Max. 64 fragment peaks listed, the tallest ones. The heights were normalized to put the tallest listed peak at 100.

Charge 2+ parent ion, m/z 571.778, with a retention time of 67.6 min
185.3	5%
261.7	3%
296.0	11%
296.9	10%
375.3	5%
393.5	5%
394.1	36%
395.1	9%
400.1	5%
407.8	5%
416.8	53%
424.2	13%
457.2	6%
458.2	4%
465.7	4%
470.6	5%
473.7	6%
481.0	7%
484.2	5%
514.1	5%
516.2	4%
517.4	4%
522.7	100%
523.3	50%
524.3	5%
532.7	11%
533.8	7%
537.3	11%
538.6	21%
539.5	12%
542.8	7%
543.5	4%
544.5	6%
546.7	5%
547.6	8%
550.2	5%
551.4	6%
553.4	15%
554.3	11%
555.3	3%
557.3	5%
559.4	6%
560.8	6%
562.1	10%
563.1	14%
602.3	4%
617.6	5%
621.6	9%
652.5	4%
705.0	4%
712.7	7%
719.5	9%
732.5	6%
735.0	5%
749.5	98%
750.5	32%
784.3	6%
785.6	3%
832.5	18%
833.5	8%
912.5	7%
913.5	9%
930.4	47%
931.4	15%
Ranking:
1) VLT(ph)PDLYNK, probability 0.99
PTMs: phosphorylation on T3
Cleavages seen: 4 of 8
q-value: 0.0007
Protein: Creatine kinase M-type (Ckm, P07310)
Residues: 33-41
Species: Mus musculus
Residues whose order the peaks leave open: V1-L2, P4-D5, Y7-K9
Annotation:
a2: 185.3
b3-H3PO4: 296.0
b4-H3PO4: 393.5
b3: 394.1
b3 13C: 395.1
y7-H3PO4++: 416.8
y3: 424.2
precursor-H3PO4++: 522.7
y4: 537.3
precursor-H2O++: 563.1
b6: 719.5
y6: 749.5
y6 13C: 750.5
b7-H3PO4: 784.3
y7-H3PO4: 832.5
y7-H3PO4 13C: 833.5
y7-H2O: 912.5
y7-NH3: 913.5
y7: 930.4
y7 13C: 931.4

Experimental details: The sample comes from Mus musculus. Conditions of this sample: material: heart; extract: phosphopeptide enrichment (Fe-IMAC); method: LTQ Orbitrap Velos, CID ion trap MS/MS. The digest was prepared with trypsin. Fragmentation used: CID. MS2 resolution: low (0.5 m/z tolerance).